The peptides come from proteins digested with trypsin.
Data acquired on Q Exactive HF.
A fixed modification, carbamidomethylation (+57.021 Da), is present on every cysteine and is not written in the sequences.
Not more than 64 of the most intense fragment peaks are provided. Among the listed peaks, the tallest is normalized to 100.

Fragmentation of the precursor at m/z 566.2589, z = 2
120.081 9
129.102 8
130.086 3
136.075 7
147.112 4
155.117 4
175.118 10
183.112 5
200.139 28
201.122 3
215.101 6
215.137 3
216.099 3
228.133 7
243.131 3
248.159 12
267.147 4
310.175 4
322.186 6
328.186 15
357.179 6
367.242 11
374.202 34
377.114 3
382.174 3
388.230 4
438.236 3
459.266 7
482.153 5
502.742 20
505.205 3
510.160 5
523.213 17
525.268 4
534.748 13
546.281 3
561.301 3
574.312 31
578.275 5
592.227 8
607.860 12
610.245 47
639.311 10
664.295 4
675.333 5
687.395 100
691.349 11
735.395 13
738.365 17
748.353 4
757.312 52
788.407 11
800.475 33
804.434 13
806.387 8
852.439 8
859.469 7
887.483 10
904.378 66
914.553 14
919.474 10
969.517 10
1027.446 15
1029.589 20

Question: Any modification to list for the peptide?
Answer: No reportable modification.

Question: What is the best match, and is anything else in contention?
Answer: NLFFSCDTK
Match probability: 99%

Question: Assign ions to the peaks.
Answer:
| m/z | ion |
|---|---|
| 120.08 | F immonium |
| 129.10 | y1-H2O |
| 130.09 | y1-NH3 |
| 147.11 | y1 |
| 200.14 | a2 |
| 228.13 | b2 |
| 248.16 | y2 |
| 382.17 | int(FFS) |
| 505.21 | y4-H2O |
| 510.16 | int(FSCD) |
| 523.21 | y4 |
| 592.23 | y5-H2O |
| 610.25 | y5 |
| 757.31 | y6 |
| 904.38 | y7 |

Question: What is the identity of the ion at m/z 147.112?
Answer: Ion y1 is the peak at m/z 147.112: the last residue (K), charge 1+.

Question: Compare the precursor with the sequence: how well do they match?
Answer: Error -3.0 ppm vs. calculated m/z 566.2606.

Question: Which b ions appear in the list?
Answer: b2.

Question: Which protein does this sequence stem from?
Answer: UDP-glucose 6-dehydrogenase (PPAR00522_LOCUS13861, A0A7S0YIZ8, Polytomella parva), residues 64 to 72.